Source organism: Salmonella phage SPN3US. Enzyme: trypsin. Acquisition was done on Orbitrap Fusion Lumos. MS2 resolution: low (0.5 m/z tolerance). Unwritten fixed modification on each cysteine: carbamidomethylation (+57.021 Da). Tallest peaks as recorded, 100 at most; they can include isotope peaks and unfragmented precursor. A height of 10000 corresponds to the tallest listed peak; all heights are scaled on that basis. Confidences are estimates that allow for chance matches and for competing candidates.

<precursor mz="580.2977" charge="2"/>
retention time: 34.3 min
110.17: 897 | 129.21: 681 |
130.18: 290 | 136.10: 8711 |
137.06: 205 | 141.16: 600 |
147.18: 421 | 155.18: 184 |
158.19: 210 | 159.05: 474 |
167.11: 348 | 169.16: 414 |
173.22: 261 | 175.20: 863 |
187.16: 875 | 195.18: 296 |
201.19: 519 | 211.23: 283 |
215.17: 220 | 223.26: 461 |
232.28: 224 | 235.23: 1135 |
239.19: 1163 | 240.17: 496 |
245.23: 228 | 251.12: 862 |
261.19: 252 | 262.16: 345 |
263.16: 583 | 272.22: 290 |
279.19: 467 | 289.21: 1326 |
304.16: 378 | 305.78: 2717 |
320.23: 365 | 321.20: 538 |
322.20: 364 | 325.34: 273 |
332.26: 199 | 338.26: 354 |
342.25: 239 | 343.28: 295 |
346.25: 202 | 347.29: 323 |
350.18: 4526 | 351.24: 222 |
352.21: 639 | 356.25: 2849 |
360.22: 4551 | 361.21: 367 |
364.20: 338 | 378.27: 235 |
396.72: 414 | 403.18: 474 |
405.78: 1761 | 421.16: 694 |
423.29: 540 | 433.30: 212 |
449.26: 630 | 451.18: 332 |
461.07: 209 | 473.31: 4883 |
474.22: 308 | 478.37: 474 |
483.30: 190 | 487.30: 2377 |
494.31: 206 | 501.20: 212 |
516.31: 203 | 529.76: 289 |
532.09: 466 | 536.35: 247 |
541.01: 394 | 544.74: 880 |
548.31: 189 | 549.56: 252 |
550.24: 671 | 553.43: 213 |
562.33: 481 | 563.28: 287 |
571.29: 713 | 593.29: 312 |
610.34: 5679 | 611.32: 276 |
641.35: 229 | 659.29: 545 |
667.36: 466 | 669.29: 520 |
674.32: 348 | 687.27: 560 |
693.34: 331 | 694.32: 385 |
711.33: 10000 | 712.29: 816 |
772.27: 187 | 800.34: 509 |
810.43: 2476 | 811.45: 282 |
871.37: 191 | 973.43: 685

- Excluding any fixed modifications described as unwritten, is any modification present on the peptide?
  No reportable modification.

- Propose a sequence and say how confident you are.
  ADYVTHIAGGR 99%

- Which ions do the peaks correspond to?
  711.33 y7; 136.10 imm. Y; 610.34 y6; 473.31 y5; 360.22 y4; 350.18 b3; 356.25 y7^2; 305.78 y6^2; 810.43 y8; 487.30 y9^2; 405.78 y8^2; 289.21 y3; 110.17 imm. H; 544.74 y10^2; 187.16 b2; 175.20 y1; 712.29 y7 13C; 550.24 b5; 449.26 b4; 687.27 b6; 669.29 b6-H2O; 800.34 b7; 159.05 a2; 169.16 b2-H2O; 361.21 y4 13C; 593.29 y6-NH3; 474.22 y5 13C; 811.45 y8 13C; 611.32 y6 13C; 342.25 y4-H2O; 232.28 y2; 351.24 b3 13C; 215.17 y2-NH3; 871.37 b8

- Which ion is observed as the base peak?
  Identity of m/z 711.33: y7 - the last 7 residues (THIAGGR), charge 1+.